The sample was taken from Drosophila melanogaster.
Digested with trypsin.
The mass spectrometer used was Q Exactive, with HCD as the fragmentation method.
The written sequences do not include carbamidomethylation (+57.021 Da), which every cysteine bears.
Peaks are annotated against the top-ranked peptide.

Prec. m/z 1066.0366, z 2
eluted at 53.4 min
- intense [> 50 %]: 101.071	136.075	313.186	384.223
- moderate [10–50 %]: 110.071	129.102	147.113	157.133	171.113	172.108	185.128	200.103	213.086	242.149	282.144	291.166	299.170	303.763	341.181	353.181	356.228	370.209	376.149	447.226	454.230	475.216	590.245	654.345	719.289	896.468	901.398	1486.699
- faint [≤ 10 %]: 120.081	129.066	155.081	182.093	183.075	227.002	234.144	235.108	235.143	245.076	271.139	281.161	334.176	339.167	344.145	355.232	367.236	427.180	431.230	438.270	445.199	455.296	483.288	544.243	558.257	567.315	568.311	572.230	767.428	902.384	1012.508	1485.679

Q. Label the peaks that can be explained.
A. 147.113 y1 +K, 234.144 y2 +S, 291.166 y3 +G, 454.230 y4 +Y, 567.315 y5 +L, 654.345 y6 +S, 767.428 y7 +L, 896.468 y8 +E, 185.128 b2 +AL, 313.186 b3 +Q, 384.223 b4 +A, 483.288 b5 +V, 129.102 y1-H2O, 157.133 a2, 356.228 a4, 455.296 a5, 299.170 internal QAV, 334.176 internal AVY, 344.145 internal VDE, 376.149 internal YPD, 431.230 internal AVYP, 475.216 internal VYPD, 590.245 internal PDYVD, 719.289 internal PDYVDE, 101.071 immonium Q, 136.075 immonium Y

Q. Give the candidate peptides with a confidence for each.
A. ALQAVYPDYVDELSLYGSK
Assignment confidence: confident

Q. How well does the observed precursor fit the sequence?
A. Calc. m/z 1066.0333, error +3.1 ppm.

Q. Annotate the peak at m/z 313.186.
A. The ion b3 gives the peak at m/z 313.186; it corresponds to the first 3 residues (ALQ), charge 1+.

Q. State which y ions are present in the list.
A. y1, y2, y3, y4, y5, y6, y7 and y8.

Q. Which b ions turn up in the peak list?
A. b2, b3, b4 and b5.